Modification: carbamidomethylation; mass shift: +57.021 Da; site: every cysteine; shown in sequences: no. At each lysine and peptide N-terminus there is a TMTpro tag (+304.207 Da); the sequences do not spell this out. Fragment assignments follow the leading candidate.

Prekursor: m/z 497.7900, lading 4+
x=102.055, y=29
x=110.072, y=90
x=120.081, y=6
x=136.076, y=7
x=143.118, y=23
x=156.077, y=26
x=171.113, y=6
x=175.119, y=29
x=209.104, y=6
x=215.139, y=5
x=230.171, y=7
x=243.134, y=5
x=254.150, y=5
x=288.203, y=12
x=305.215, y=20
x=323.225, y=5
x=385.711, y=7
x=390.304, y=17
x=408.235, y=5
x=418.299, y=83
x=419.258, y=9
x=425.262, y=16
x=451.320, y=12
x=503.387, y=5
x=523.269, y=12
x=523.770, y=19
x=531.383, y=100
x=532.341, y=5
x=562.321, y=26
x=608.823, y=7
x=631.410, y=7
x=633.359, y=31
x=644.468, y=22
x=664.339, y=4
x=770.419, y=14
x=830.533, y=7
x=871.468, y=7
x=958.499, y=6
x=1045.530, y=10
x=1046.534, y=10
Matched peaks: 175.12 = y1, 288.20 = y2, 425.26 = y3, 562.32 = y4, 633.36 = y5, 770.42 = y6, 385.71 = y6++, 871.47 = y7, 958.50 = y8, 1045.53 = y9, 523.27 = y9++, 418.30 = b1, 531.38 = b2, 644.47 = b3, 830.53 = b5, 408.24 = y3-NH3, 390.30 = a1, 503.39 = a2, 143.12 = internal GI-CO, 171.11 = internal GI, 209.10 = internal HA, 215.14 = internal LE-CO, 243.13 = internal LE, 102.06 = Imm-E, 110.07 = Imm-H, 305.22 = cleaved tag, 1046.53 = y9 13C
Rank 1: LLLEGISSTHAHHLR
Conf.: 99%
Runners-up: none in contention
PTMs: only the fixed ones | Monoisotopic mass: 1987.1288 Da | Error: +1.1 ppm | Explained intensity: 84% | Cleavages seen: 13 of 14 | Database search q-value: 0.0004 | Source protein: Endophilin-B1 (SH3GLB1, Q9Y371) | Residues the ladder does not order: E4-G5

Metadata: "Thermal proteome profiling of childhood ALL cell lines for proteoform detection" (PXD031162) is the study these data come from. The sample originates from Homo sapiens. Protease for the digest: trypsin. Which instrument and fragmentation? Q Exactive HF and HCD.